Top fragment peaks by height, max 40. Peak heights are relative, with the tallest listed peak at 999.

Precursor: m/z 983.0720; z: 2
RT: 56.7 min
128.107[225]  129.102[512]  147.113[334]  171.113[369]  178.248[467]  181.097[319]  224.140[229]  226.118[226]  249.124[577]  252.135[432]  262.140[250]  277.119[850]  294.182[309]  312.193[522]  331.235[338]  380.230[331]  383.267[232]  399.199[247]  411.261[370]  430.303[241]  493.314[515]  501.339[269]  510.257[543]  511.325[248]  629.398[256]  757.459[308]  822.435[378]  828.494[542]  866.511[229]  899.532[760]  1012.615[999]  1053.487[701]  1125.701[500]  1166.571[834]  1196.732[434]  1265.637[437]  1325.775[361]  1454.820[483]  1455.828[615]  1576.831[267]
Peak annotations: 1012.615 y10, 899.532 y9, 1455.828 y14 iso1, 828.494 y8, 493.314 b4-18, 129.102 y1-18, 1125.701 y11, 1454.820 y14, 1196.732 y12, 252.135 b2-18, 822.435 b7-18, 171.113 int. AV, 1325.775 y13, 331.235 y3, 147.113 y1, 380.230 b3-18, 757.459 y7, 501.339 y5, 629.398 y6, 511.325 b4, 399.199 int. AAQQ, 430.303 y4, 128.107 a1
Putative IDs:
  [+42.0106]-LNKLEEAILAAQQAVALK [tentative, 45%]
  LNK[+42.0106]LEEAILAAQQAVALK [tentative, 40%]
The doubt is over which residue is modified.
Precursor neutral mass: 1964.129 Da

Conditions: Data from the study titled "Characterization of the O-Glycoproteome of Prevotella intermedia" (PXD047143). Material from Prevotella intermedia ATCC 25611 = DSM 20706 was analysed. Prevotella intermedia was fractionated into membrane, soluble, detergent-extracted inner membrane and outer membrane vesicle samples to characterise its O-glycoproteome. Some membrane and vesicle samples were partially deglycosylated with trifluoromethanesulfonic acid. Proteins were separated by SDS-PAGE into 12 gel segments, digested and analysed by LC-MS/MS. Recorded for this sample: strain: ATCC 25611. Digestion protease: trypsin. Acquisition instrument: Orbitrap Fusion Lumos.